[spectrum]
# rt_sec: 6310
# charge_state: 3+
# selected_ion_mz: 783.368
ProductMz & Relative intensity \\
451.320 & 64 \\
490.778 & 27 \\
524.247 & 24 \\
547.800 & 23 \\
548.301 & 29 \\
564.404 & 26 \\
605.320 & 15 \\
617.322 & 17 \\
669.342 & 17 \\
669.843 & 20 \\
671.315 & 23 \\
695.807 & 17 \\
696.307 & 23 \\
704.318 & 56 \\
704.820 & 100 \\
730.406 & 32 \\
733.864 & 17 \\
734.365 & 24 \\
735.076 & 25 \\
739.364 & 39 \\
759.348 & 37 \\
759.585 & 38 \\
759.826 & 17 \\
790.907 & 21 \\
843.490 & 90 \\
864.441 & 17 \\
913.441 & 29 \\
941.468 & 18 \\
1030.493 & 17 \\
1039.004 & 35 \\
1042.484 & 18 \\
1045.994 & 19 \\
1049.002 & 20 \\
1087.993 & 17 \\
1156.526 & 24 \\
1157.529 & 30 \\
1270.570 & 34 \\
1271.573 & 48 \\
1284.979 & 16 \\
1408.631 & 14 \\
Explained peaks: b5-H3PO4 at 843.490, y11++ at 704.318, y10 M+1 at 1271.573, y10 at 1270.570, b4-H3PO4 at 730.406, y9 M+1 at 1157.529, b2 at 548.301, y7 at 913.441, b6-H3PO4++ at 490.778, y9 at 1156.526, b10-H3PO4++ M+1 at 734.365, y4 at 524.247, y11-NH3++ M+1 at 696.307, b7-H3PO4++ at 547.800, y5 at 671.315, b9-H3PO4++ M+1 at 669.843, y8 at 1042.484, b5 at 941.468, b3-H3PO4 at 617.322, b9-H3PO4++ at 669.342, y11-NH3++ at 695.807, b10-H3PO4++ at 733.864
Best candidate: (+304.21)-ENS(+79.97)LIHNNEELFSFDR (confidence 99%)
Calculated monoisotopic mass: 2347.0806 Da
Matched intensity: 54%
Cleavages seen: 8 of 15
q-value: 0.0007
Protein match: Uncharacterized protein (PF3D7_1207000, Q8I5X5)
Protein's organism: Plasmodium falciparum
Precursor neutral mass: 2347.082 Da

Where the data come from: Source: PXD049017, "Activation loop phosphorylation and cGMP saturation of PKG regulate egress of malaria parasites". Biological source: Plasmodium falciparum 3D7. Experimental condition: strain: 3D7; material: schizonts; treatment: compound 2 for 2 h then washout for 15 min; extract: phosphopeptides (SMOAC TiO2 and Fe-NTA), high pH reversed-phase fraction; tmt mix: PKG-GFP control, pkg T695A and pkg T695E lines (rapamycin treated), 3 biological x 2 technical replicates; fraction: 4. Protease: trypsin. Fragment spectra were generated by CID and measured on Orbitrap Eclipse.